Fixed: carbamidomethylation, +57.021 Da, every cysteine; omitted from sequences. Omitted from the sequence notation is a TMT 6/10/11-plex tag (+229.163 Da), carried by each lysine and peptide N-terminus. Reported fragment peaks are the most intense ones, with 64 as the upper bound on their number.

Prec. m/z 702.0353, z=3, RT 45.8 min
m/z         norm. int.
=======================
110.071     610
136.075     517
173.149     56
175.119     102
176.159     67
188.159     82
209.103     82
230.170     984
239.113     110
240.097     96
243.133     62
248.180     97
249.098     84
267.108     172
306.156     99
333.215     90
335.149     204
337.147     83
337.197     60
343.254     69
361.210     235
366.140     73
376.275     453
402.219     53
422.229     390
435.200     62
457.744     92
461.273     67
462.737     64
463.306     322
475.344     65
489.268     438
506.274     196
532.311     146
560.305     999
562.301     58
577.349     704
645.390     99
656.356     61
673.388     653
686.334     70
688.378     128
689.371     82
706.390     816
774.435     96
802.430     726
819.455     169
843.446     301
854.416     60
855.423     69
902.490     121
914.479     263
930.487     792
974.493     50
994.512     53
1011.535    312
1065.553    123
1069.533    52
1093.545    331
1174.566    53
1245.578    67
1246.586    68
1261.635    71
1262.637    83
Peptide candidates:
#1 MQALEQYPAHENSK - 0.99
Formula: C86[13C]8H148N22[15N]2O28S; Theoretical neutral mass: 2103.0825 Da; Error: +0.8 ppm; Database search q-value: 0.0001; Protein: mRNA cap guanine-N(7) methyltransferase (Rnmt, Q9D0L8); Residues: 404-417; Protein's organism: Mus musculus; Precursor neutral mass: 2103.084 Da
Assigned peaks: y1 +K (376.275) | y2 +S (463.306) | y3 +N (577.349) | y4 +E (706.390) | y5 +H (843.446) | y5++ (422.229) | y6 +A (914.479) | y6++ (457.744) | y7 +P (1011.535) | y7++ (506.274) | b1 +M (361.210) | b2 +Q (489.268) | b3 +A (560.305) | b4 +L (673.388) | b5 +E (802.430) | b6 +Q (930.487) | b7 +Y (1093.545) | b9 +PA (1261.635) | y4-H2O (688.378) | y4-NH3 (689.371) | y7-NH3 (994.512) | b4-NH3 (656.356) | a1 (333.215) | a2 (461.273) | a3 (532.311) | a4 (645.390) | a5 (774.435) | a6 (902.490) | a7 (1065.553) | int(AH) (209.103) | int(HE-CO) (239.113) | int(LE) (243.133) | int(HE-H2O) (249.098) | int(HE) (267.108) | int(PAH) (306.156) | int(PAHE) (435.200) | Imm-H (110.071) | Imm-Y (136.075) | whole tag (230.170) | b9 13C (1262.637)

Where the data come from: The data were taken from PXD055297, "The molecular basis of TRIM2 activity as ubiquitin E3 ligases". Organisms in this study: Homo sapiens and Mus musculus. Conditions of this sample: method: TMT isobaric labelling, high pH reversed-phase fractionation, nanoLC-MS/MS DDA; fraction: fraction 11. Protease for the digest: trypsin. Fragmentation by HCD.